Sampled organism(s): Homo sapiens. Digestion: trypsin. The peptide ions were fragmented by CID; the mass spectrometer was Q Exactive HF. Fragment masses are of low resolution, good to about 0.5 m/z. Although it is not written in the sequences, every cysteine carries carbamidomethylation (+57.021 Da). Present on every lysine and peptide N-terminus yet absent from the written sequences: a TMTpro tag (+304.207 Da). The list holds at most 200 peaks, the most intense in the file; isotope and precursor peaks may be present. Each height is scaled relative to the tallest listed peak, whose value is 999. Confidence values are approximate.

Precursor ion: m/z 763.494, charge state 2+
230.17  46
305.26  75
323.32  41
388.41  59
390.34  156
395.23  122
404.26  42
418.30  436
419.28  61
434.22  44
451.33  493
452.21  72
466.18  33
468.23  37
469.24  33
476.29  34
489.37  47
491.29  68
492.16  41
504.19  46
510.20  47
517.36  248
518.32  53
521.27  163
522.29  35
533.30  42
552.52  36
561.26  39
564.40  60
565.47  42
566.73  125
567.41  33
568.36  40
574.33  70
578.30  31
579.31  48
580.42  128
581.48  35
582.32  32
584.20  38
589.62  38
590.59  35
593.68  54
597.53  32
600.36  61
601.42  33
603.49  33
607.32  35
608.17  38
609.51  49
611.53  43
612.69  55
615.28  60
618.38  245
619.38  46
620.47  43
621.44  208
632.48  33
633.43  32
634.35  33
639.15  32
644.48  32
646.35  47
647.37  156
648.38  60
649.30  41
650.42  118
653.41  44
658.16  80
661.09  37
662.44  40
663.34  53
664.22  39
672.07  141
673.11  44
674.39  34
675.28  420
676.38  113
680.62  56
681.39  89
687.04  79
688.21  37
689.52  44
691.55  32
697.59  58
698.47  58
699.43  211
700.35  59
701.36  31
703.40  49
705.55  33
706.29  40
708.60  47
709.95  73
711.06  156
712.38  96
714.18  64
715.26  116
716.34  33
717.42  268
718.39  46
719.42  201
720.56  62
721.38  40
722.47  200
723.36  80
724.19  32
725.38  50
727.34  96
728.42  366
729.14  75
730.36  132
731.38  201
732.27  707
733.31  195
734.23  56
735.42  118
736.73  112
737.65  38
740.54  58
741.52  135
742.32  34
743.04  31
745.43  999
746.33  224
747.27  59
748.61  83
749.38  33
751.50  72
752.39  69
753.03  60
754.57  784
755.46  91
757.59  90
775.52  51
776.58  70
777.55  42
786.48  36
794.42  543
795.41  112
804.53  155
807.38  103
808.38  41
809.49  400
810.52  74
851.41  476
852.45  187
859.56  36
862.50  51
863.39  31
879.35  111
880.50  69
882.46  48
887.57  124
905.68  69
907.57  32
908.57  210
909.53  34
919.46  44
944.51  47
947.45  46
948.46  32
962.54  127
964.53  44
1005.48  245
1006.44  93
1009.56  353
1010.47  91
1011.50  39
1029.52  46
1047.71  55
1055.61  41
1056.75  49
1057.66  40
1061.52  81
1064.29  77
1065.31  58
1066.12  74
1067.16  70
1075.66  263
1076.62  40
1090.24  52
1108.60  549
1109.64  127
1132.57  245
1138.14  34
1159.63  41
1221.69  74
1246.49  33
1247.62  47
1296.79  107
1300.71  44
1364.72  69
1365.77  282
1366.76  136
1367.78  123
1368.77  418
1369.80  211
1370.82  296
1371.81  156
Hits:
1. IVTVSTGIK 0.99
Mods: only the fixed ones
Monoisotopic mass: 1524.9736 Da
Backbone bonds with an ion: 8 of 8
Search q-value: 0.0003
From protein: Shugoshin 2 (SGO2, Q562F6)
Species: Homo sapiens
Order not fixed by the main ion series: none
Ion assignments: 451.33 = y1, 564.40 = y2, 621.44 = y3, 722.47 = y4, 809.49 = y5, 908.57 = y6, 1009.56 = y7, 1108.60 = y8, 418.30 = b1, 517.36 = b2, 618.38 = b3, 717.42 = b4, 804.53 = b5, 962.54 = b7, 1075.66 = b8, 600.36 = b3-H2O, 699.43 = b4-H2O, 786.48 = b5-H2O, 887.57 = b6-H2O, 944.51 = b7-H2O, 390.34 = a1, 489.37 = a2, 754.57 = prec-H2O(2+), 419.28 = b1 isotope, 452.21 = y1 isotope, 518.32 = b2 isotope, 619.38 = b3 isotope, 700.35 = b4-H2O isotope, 718.39 = b4 isotope, 723.36 = y4 isotope, 810.52 = y5 isotope, 909.53 = y6 isotope, 1010.47 = y7 isotope, 1076.62 = b8 isotope, 1109.64 = y8 isotope